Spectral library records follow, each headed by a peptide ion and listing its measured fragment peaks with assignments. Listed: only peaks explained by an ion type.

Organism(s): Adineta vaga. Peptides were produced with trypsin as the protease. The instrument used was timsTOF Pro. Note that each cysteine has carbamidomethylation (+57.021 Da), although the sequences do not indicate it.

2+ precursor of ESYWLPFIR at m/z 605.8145
271.176 1 y2-NH3
322.155 7 internal-YW-CO
350.150 6 internal-YW
358.212 3 internal-LPF
362.138 7 b3-H2O
380.148 11 b3
418.241 1 y3-NH3
435.271 4 y3
437.186 2 internal-SYW
515.300 4 y4-NH3
532.325 100 y4
538.232 5 a4
548.213 11 b4-H2O
566.228 4 b4
628.384 5 y5-NH3
645.409 62 y5
661.295 3 b5-H2O
679.307 1 b5
831.488 50 y6
994.553 8 y7
1081.588 2 y8
Confidence in the match: high, 99%

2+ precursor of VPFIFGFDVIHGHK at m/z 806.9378
284.172 11 y2
341.191 27 y3
344.199 40 b3
358.210 16 internal-PFI
429.283 12 a4
457.281 60 b4
478.252 69 y4
505.282 30 internal-PFIF
591.336 27 y5
604.343 48 b5
690.411 22 y6
709.374 35 internal-PFIFGF
733.886 34 b13++
757.401 65 y13++
797.925 12 parent-H2O++
952.498 22 y8
1009.516 100 y9
1156.595 64 y10
1269.664 30 y11
1416.753 17 y12
Confidence in the match: high, 99%

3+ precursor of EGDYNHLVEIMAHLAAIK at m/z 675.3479
284.084 9 b3-H2O
326.710 6 y6++
331.234 6 y3
362.229 7 y7++
402.272 18 y4
415.173 7 b7++
427.752 11 y8++
447.152 6 b4-H2O
453.231 6 internal-IMAH
464.260 14 internal-NHLV
464.717 9 b8++
484.290 8 y9++
515.355 29 y5
529.234 18 b9++
548.814 16 y10++
562.176 5 b5-NH3
585.775 9 b10++
598.347 7 y11++
613.330 14 y16+++
632.335 7 y17+++
642.785 4 b11-NH3++
651.293 8 b11++
652.414 58 y6
654.891 12 y12++
669.345 100 parent-H2O+++
688.268 6 a6
698.257 27 b6-H2O
716.264 17 b6
723.421 10 y13++
723.452 71 y7
746.337 23 b13-H2O++
755.343 7 b13++
755.849 7 b13++ isotope
780.447 6 y14++
801.349 12 a7
802.879 16 b14-H2O++
811.336 14 b7-H2O
811.892 6 b14++
829.347 23 b7
838.399 11 b15-H2O++
847.402 17 b15++
854.496 44 y8
873.919 14 b16-H2O++
874.414 19 b16-NH3++
882.920 22 b16++
883.421 28 b16++ isotope
910.403 15 b8-H2O
928.417 16 b8
930.463 4 b17-H2O++
939.469 9 b17++
947.992 16 y17++
967.579 22 y9
1039.447 28 b9-H2O
1040.451 29 b9-H2O isotope
1057.461 38 b9
1096.617 10 y10
1170.543 12 b10
1171.553 15 b10 isotope
Confidence in the match: high, 99%

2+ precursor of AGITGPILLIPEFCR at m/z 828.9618
272.159 3 internal-GIT
335.153 3 y2
340.260 2 internal-ILL
343.198 4 b4
369.211 3 internal-ITGP
372.224 3 a5
382.206 3 b5-H2O
400.221 7 b5
437.316 6 internal-PILL
469.275 1 a6
479.270 2 b6-H2O
482.222 7 y3
497.271 3 b6
582.362 11 a7
592.345 4 b7-H2O
610.357 19 b7
611.269 2 y4
629.357 13 y10++
657.872 6 y11++
691.289 3 y5-NH3
695.447 11 a8
705.428 8 b8-H2O
708.314 100 y5
708.391 4 y12++
708.893 6 y12++ isotope
723.441 21 b8
764.936 2 y13++
808.529 2 a9
818.513 4 b9-H2O
819.954 5 parent-H2O++
821.397 39 y6
836.525 25 b9
921.611 2 a10
934.481 37 y7
949.609 12 b10
1047.565 24 y8
1160.652 3 y9
1257.703 14 y10
1314.730 9 y11
Confidence in the match: high, 99%